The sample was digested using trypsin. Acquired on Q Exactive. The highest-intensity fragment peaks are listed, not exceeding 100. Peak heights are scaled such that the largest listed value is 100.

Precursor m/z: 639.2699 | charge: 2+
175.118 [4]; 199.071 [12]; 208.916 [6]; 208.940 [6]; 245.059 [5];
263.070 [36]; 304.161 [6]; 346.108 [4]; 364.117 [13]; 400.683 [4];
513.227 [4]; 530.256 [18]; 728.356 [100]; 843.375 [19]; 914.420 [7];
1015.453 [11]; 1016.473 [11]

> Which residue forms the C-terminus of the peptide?
R, that is, arginine.

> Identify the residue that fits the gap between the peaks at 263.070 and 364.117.
The gap is 101.047, which matches threonine (T), residue mass 101.048.

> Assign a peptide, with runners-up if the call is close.
1) M[Oxidation]DTADPTPEER, 0.99

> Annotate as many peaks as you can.
175.118 -> y1, 199.071 -> b2-CH4SO, 245.059 -> b2-H2O, 263.070 -> b2, 304.161 -> y2, 346.108 -> b3-H2O, 364.117 -> b3, 513.227 -> y4-NH3, 530.256 -> y4, 728.356 -> y6, 843.375 -> y7, 914.420 -> y8